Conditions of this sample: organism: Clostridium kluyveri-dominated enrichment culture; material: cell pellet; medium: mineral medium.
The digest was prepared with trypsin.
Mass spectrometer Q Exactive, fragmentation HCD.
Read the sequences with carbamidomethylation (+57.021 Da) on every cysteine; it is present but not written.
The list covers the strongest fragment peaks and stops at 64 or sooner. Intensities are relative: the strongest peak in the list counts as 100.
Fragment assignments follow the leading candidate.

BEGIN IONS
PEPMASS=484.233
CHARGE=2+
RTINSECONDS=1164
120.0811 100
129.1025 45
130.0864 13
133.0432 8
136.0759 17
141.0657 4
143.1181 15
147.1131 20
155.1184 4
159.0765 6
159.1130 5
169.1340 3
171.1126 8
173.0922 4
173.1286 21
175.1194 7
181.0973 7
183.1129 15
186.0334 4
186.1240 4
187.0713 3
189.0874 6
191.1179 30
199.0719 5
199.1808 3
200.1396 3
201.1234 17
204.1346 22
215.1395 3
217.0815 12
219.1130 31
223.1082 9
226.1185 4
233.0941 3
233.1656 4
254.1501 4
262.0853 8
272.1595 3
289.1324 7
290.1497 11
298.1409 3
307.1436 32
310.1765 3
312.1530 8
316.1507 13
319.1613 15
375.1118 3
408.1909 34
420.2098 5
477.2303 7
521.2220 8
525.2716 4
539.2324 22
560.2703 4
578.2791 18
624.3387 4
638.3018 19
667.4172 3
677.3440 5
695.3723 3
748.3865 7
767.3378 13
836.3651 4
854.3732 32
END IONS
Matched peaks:
- 147.1131: y1 +K
- 307.1436: y2 +C
- 408.1909: y3 +T
- 539.2324: y4 +M
- 638.3018: y5 +V
- 767.3378: y6 +E
- 854.3732: y7 +S
- 201.1234: b2 +IS
- 560.2703: b5 +EVM
- 129.1025: y1-H2O
- 130.0864: y1-NH3
- 289.1324: y2-H2O
- 521.2220: y4-H2O
- 836.3651: y7-H2O
- 183.1129: b2-H2O
- 312.1530: b3-H2O
- 173.1286: a2
- 298.1409: internal SEV-H2O
- 316.1507: internal SEV
- 133.0432: imm(C(cam))
ID: ISEVMTCK (99%)
Theoretical neutral mass: 966.4514 Da | Matched intensity: 44% | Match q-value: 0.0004 | Order not fixed by the main ion series: none